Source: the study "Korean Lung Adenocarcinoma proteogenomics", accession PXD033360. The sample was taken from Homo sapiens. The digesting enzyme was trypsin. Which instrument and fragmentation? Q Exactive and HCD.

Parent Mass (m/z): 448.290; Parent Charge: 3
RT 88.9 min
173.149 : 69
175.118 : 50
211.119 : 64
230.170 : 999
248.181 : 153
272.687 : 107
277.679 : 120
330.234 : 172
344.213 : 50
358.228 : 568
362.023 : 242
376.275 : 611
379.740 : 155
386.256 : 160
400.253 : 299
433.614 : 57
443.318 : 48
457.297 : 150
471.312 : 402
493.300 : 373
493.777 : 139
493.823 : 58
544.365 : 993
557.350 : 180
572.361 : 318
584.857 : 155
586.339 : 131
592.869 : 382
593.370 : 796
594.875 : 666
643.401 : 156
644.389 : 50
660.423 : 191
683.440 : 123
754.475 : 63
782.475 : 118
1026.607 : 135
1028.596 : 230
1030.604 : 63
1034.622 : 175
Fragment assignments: 230.170 is tag ion | 272.687 is y3++ | 330.234 is a1 | 358.228 is b1 | 376.275 is y1 | 386.256 is y5++ | 400.253 is b5++ | 443.318 is a2 | 471.312 is b2 | 544.365 is y3 | 572.361 is b3 | 643.401 is b4 | 683.440 is y4-NH3 | 754.475 is y5-NH3 | 782.475 is b5-NH3
Match: (tmt)-QLTARPAK(tmt) (prob. 99%)
Modifications: a TMT 6/10/11-plex tag on the N-terminus and a TMT 6/10/11-plex tag on K8; Calculated mass: 1341.8498 Da; Protein match: Biogenesis of lysosome-related organelles complex 1 subunit 6 (BLOC1S6, Q9UL45); Observed mass: 1341.848 Da; Stretches of unproven order: P6-A7